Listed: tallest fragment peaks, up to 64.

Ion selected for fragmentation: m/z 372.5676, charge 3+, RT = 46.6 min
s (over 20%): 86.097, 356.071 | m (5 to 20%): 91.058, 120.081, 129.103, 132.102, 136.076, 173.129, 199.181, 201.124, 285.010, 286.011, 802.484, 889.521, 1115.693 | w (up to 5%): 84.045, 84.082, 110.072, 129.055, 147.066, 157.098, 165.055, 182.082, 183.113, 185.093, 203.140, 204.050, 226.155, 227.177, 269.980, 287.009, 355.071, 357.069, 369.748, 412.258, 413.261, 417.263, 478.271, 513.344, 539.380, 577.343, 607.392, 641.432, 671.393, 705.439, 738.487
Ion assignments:
* 132.102 = y1 +L
* 203.140 = y2 +A
* 478.271 = y4 +KM[+15.9949]
* 577.343 = y5 +V
* 705.439 = y6 +K
* 802.484 = y7 +P
* 889.521 = y8 +S
* 227.177 = b2 +II
* 513.344 = y5-CH4SO
* 738.487 = y7-CH4SO
* 199.181 = a2
* 1115.693 = p
* 157.098 = int SP-CO
* 173.129 = int IS-CO
* 183.113 = int IS-H2O
* 185.093 = int SP
* 201.124 = int IS
* 226.155 = int PK
* 412.258 = int SPKV
* 671.393 = int PKVKM[+15.9949]A
* 84.082 = imm(K-NH3)
* 86.097 = imm(L/I)
Leading candidate: IISPKVKM[+15.9949]AL
Confidence: 0.99
Modifications: oxidation on M8 | Theoretical neutral mass: 1114.6784 Da | Precursor error: +2.3 ppm | Matched intensity: 61% | Cleavages seen: 7 of 9 | Protein match: Double-strand-break repair protein rad21 homolog (RAD21, O60216) | Location: 44-53 | Neutral mass: 1114.681 Da

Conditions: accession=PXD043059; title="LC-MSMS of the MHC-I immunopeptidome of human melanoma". The analysed material came from Homo sapiens. Sample conditions: extract: MHC class I immunoprecipitated peptides. These are peptides measured without any protease digest. Measured on orbitrap.